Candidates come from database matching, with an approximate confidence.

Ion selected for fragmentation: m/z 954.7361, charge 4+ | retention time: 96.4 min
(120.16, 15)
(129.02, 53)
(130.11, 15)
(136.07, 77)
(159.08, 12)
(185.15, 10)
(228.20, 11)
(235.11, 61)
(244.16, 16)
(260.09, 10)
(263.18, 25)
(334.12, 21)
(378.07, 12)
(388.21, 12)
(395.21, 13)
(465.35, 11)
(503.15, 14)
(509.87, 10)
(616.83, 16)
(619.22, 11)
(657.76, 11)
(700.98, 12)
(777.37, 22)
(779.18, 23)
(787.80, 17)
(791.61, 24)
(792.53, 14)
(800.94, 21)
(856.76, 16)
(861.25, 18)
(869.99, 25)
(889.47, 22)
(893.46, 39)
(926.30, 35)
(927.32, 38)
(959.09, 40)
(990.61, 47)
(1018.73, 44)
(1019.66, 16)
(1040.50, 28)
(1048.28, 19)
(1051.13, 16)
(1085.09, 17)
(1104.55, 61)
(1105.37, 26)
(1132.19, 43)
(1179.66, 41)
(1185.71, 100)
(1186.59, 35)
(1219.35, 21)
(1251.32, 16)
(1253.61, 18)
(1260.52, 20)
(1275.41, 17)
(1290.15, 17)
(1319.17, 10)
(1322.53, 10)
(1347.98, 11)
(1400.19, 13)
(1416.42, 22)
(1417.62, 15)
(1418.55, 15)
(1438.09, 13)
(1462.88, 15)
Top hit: YVDQGGNKRPGAFAIYLEPWHYDVFEFLDLKK (99%)
Modifications: none | Chemical formula: C182H259N43O48 | Monoisotopic mass: 3814.9148 Da | Matched intensity: 51% | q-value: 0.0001 | Observed mass: 3814.915 Da | Order not shown by the fragments: Y1-V2, G5-R9, P10-G11, A12-Y16, P19-W20, V24-F25, E26-L28, L30-K32
Assignments: 120.16: immonium F | 129.02: y1-H2O | 136.07: immonium Y | 159.08: immonium W | 235.11: a2 | 263.18: b2 | 378.07: b3 | 388.21: y3 | 503.15: y4 | 509.87: b9++ | 777.37: y12++ | 800.94: b21+++ | 893.46: b23+++ | 926.30: b17++ | 990.61: b18++ | 1018.73: b9 or b26+++ | 1040.50: y16++ | 1104.55: y28+++ | 1132.19: b20++ | 1185.71: y30+++ | 1253.61: y10 | 1322.53: y21++ | 1400.19: y23++ | 1462.88: b25++

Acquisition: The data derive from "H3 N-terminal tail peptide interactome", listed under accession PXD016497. Species of origin: Xenopus laevis. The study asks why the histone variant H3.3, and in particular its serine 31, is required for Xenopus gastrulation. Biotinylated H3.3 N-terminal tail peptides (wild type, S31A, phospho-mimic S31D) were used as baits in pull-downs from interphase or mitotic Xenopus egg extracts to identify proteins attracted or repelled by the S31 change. The sample: material: egg extract; extract: biotinylated H3.3 N-terminal tail peptide pull-down, streptavidin beads. Digestion was done with trypsin. Mass spectrometer: Orbitrap Fusion. Fragmentation method: HCD. Low-resolution MS/MS; allow 0.5 m/z on fragment masses.